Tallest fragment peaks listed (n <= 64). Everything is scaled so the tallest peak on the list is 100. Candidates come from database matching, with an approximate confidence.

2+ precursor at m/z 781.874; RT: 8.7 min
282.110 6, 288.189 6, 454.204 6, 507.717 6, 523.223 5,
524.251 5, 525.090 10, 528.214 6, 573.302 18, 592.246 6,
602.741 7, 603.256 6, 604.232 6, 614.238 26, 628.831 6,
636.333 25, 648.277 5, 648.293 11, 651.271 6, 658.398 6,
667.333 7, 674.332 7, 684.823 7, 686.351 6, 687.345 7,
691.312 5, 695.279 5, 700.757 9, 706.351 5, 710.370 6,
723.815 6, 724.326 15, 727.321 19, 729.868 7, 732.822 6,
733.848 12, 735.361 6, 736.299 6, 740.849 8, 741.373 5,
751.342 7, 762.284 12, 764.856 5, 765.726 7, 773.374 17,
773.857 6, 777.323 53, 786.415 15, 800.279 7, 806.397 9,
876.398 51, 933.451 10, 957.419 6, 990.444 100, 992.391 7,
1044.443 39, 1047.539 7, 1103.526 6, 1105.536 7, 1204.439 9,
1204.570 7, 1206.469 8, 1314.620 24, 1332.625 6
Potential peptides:
1. VMQTLNVEMNNNR [99%]
Calculated mass: 1561.7341 Da; Matched intensity: 40%; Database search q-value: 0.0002; Source protein: Testicular spindle-associated protein SHCBP1L (Shcbp1l, Q3TTP0); Precursor neutral mass: 1561.733 Da; Order not shown by the fragments: V1-M2, M9-R13
Fragment assignments:
990.444	y8+
777.323	y6+
876.398	y7+
1314.620	y11-H2O+
573.302	b5+
786.415	b7+
648.293	y5+
1204.570	y10+
687.345	b6+
1332.625	y11+
1103.526	y9+
723.815	y12-NH3++

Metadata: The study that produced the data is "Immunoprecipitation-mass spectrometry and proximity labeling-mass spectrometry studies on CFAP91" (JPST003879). Sample origin: Mus musculus. Recorded for this sample: method: nanoLC-MS/MS, timsTOF Pro. Protein digestion was performed with trypsin.